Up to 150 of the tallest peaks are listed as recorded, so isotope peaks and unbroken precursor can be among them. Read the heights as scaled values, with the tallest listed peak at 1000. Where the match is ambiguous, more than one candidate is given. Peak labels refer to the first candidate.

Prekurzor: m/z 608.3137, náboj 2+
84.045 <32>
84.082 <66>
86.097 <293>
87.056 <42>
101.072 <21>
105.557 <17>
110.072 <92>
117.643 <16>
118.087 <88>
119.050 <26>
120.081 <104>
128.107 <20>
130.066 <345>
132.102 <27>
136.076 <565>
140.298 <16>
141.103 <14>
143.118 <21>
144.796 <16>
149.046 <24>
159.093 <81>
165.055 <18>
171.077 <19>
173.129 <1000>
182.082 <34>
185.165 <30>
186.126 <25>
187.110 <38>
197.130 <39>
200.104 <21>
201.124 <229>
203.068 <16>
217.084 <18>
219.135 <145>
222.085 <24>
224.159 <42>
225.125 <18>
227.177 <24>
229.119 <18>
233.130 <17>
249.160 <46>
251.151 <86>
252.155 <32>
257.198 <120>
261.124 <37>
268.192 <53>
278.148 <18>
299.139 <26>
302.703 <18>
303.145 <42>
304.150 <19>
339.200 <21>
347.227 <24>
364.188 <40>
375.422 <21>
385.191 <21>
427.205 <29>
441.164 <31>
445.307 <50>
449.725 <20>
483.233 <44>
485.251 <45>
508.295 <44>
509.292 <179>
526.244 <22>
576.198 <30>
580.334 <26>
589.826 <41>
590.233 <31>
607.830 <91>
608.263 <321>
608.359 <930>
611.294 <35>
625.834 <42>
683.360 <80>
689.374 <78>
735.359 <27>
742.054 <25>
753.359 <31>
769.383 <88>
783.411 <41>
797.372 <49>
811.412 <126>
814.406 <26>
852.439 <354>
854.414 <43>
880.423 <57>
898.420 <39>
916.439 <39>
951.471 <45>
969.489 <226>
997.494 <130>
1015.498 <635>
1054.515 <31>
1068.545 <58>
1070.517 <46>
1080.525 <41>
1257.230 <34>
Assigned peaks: 118.087: y1, 219.135: y2, 689.374: y5, 852.439: y6, 1015.498: y7, 201.124: b2, 364.188: b3, 683.360: b5, 811.412: b6, 997.494: b7, 1080.525: b8-H2O, 173.129: a2, 483.233: int(YYR), 611.294: int(YYRQ), 84.045: Q-NH3 immonium, 86.097: L/I immonium, 101.072: Q immonium, 136.076: Y immonium, 159.093: W immonium
Sequence: SLYYRQWTV (prob. 99%)
Molecular formula: C58H82N14O15 | Calculated monoisotopic mass: 1214.6084 Da | Share of listed intensity explained: 46% | Bond coverage: 7 of 8 | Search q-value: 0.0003 | Protein's organism: Homo sapiens | Observed mass: 1214.613 Da | Residues the ladder does not order: S1-L2

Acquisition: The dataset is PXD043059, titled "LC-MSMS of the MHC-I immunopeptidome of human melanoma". Sample source (organism): Homo sapiens. Recorded for this sample: extract: MHC class I immunoprecipitated peptides. Which protease was used? None; the peptides were measured undigested. Instrument used: orbitrap.